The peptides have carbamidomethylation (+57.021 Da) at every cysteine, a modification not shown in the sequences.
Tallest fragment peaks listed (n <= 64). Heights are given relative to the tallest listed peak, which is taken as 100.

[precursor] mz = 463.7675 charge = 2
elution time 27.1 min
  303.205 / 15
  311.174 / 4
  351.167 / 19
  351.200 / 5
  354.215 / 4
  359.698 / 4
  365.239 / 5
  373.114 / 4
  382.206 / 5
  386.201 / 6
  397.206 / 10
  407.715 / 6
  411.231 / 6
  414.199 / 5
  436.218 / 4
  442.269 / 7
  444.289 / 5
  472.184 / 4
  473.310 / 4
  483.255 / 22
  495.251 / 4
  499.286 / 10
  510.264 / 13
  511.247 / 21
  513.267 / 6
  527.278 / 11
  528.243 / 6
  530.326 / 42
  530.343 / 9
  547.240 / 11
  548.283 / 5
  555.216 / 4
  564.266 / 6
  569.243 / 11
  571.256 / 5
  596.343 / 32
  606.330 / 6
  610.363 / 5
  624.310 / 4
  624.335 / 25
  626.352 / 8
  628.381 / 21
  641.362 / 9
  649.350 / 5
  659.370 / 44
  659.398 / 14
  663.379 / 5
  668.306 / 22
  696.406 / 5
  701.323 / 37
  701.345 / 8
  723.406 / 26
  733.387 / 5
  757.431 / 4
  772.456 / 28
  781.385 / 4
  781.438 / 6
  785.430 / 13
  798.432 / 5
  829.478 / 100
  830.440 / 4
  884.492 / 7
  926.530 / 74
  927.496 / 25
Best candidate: PGLEGGIVGK
Probability correct: 50%
Not ruled out: PGLEGGLVGK (50%)
I/L variants: identical fragment masses.
Measured neutral mass: 925.520 Da
Explained peaks, assuming the first: [(829.478, "y9"), (926.530, "precursor"), (659.370, "y7"), (530.326, "y6"), (596.343, "a7"), (772.456, "y8"), (723.406, "b8"), (624.335, "b7"), (483.255, "a6"), (511.247, "b6"), (303.205, "y3"), (397.206, "b4"), (641.362, "y7-H2O"), (606.330, "b7-H2O"), (436.218, "b5-H2O"), (473.310, "y5")]

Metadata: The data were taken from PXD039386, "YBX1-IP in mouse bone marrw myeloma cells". Taxonomy: Mus musculus. The sample: material: bone marrow myeloma cells; treatment: immunoprecipitation with anti-YBX1 antibody; extract: YBX1 immunoprecipitate, in-gel trypsin digest. Digestion of the proteins employed trypsin. Data were collected with CID fragmentation on Q Exactive HF.